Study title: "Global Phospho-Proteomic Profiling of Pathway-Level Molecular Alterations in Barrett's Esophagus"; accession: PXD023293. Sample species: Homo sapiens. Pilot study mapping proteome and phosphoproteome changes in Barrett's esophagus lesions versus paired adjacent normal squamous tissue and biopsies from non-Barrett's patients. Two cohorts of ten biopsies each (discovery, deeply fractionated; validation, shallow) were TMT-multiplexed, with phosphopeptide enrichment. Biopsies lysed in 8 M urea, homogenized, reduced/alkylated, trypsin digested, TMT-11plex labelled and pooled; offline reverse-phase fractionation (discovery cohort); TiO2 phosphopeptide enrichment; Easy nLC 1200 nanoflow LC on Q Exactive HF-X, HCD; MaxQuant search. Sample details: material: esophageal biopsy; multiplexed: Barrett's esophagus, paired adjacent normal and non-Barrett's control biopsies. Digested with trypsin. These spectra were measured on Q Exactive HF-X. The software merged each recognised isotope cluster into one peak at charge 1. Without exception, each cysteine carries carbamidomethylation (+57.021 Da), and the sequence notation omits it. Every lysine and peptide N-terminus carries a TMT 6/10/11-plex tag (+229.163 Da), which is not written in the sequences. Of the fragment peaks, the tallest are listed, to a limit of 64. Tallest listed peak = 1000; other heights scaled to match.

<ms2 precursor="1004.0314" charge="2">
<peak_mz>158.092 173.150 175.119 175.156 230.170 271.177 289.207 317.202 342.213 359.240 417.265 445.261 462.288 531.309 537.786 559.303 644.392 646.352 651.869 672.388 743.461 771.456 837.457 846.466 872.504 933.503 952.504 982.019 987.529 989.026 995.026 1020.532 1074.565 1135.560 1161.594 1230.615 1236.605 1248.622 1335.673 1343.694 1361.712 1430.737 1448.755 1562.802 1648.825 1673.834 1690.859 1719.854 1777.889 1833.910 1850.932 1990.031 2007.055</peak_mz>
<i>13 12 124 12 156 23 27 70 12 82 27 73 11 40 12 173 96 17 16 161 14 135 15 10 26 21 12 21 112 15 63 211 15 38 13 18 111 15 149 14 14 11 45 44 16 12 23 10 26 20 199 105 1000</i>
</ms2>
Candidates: {"SQNIVTDSSSLSAEAIR": "firm, 99%"}
Elemental formula: C80[13C]4H144N23[15N]O32
Matched intensity: 87%
From protein: Spectrin beta chain, non-erythrocytic 1 (SPTBN1, Q01082)
Position in protein: 1548-1564
Taxon: Homo sapiens
Observed mass: 2006.048 Da
Marked peaks: 158.09 = y1-NH3, 175.12 = y1, 230.17 = tag ion, 271.18 = y2-NH3, 289.21 = a1, 317.20 = b1, 342.21 = y3-NH3, 359.24 = y3, 417.27 = a2, 445.26 = b2, 531.31 = a3, 559.30 = b3, 644.39 = a4, 646.35 = y6, 672.39 = b4, 743.46 = a5, 771.46 = b5, 846.47 = y8, 872.50 = b6, 933.50 = y9, 987.53 = b7, 995.03 = precursor-H2O^2, 1020.53 = y10, 1074.57 = b8, 1135.56 = y11, 1161.59 = b9, 1230.62 = b10-H2O, 1236.61 = y12, 1248.62 = b10, 1335.67 = y13, 1343.69 = b11-H2O, 1361.71 = b11, 1430.74 = b12-H2O, 1448.76 = b12, 1562.80 = y15, 1648.83 = b14, 1673.83 = y16-NH3, 1690.86 = y16, 1719.85 = b15, 2007.06 = precursor